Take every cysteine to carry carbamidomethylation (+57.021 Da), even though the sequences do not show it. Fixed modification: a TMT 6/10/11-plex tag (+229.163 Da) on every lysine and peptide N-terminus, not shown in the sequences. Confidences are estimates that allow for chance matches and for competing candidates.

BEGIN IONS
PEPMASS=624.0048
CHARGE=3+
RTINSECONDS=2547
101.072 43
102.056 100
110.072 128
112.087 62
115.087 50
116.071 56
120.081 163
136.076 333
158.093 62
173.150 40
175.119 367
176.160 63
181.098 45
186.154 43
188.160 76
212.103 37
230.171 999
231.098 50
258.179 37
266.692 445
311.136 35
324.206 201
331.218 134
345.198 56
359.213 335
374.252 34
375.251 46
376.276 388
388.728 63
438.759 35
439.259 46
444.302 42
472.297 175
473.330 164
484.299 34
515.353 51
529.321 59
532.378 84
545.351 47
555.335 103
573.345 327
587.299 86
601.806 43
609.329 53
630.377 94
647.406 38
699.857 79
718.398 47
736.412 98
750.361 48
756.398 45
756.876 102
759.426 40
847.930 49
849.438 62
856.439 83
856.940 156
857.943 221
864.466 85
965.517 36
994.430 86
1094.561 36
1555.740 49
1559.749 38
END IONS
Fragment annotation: 376.28 y1 +K, 532.38 y2 +R, 266.69 y2++, 647.41 y3 +D, 324.21 y3++, 388.73 y4++ +E, 699.86 y9++, 756.40 y10++ +L, 359.21 b1 +E, 472.30 b2 +L, 573.35 b3 +T, 736.41 b4 +Y, 864.47 b5 +Q, 965.52 b6 +T, 1094.56 b7 +E, 515.35 y2-NH3, 258.18 y2-NH3++, 630.38 y3-NH3, 759.43 y4-NH3, 555.34 b3-H2O, 718.40 b4-H2O, 331.22 a1, 444.30 a2, 545.35 a3, 231.10 int(TE), 101.07 immonium Q, 102.06 immonium E, 112.09 immonium R-NH3, 136.08 immonium Y, 230.17 cleaved tag
Candidate: ELTYQTEEDRK
Conf.: firm
Close rivals: -
Share of listed intensity explained: 63%
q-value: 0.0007
Measured neutral mass: 1868.993 Da

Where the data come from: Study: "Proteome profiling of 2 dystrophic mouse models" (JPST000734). The material is from Mus musculus. Recorded for this sample: strain: C57BL/6 background; material: tibialis anterior muscle; health: mixed: healthy and Duchenne muscular dystrophy models; time: 80 weeks of age; multiplexed genotypes: wild type, mdx, mdx52 (3 mice each); fraction: IEF fraction 41. The proteins underwent trypsin digestion. Measured on Q Exactive (HCD).